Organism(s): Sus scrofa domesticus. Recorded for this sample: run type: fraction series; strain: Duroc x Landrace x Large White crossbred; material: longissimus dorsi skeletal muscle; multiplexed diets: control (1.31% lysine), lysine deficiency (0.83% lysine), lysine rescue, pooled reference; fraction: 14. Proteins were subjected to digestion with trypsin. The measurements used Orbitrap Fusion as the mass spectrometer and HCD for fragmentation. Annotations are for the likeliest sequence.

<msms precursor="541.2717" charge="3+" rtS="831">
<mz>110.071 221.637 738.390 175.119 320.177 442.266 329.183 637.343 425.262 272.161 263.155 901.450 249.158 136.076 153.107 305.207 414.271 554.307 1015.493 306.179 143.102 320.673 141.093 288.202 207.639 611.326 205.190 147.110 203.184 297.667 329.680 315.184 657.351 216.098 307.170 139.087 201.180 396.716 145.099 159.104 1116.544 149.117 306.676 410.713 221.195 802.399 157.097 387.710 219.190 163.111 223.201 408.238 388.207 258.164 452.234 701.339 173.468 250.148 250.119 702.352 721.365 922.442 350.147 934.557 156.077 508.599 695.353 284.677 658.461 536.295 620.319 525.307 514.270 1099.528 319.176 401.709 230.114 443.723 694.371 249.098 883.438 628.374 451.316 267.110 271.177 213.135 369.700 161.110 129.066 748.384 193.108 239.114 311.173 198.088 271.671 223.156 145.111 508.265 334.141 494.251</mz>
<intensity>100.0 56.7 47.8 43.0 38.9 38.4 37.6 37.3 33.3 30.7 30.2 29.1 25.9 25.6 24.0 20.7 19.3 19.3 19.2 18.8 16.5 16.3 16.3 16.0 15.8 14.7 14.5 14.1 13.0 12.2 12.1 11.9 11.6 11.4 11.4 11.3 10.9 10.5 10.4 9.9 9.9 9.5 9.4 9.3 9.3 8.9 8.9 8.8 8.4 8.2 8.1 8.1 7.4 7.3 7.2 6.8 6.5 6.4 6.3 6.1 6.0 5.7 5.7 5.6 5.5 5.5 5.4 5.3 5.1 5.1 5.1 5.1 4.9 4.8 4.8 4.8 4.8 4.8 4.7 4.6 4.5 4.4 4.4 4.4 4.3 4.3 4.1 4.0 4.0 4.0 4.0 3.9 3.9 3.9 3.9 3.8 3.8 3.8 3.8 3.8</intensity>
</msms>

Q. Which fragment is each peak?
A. 175.119 (y1 +R), 288.202 (y2 +I), 425.262 (y3 +H), 213.135 (y3++), 554.307 (y4 +E), 701.339 (y5 +M(+15.99)), 802.399 (y6 +T), 442.266 (b1 +(+304.21)-H), 221.637 (b1++), 272.161 (b2++ +T), 657.351 (b3 +N), 329.183 (b3++), 410.713 (b4++ +Y), 271.177 (y2-NH3), 408.238 (y3-NH3), 536.295 (y4-H2O), 637.343 (y5-CH4SO), 738.390 (y6-CH4SO), 901.450 (y7-CH4SO), 1015.493 (y8-CH4SO), 1116.544 (y9-CH4SO), 525.307 (b2-H2O), 263.155 (b2-H2O++), 320.177 (b3-H2O++), 320.673 (b3-NH3++), 401.709 (b4-H2O++), 452.234 (b5-H2O++), 414.271 (a1), 198.088 (internal TN-H2O), 216.098 (internal TN), 239.114 (internal EH-CO), 249.098 (internal EH-H2O), 267.110 (internal EH), 110.071 (immonium H), 136.076 (immonium Y)

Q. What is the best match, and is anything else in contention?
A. (+304.21)-HTNYTM(+15.99)EHIR 0.99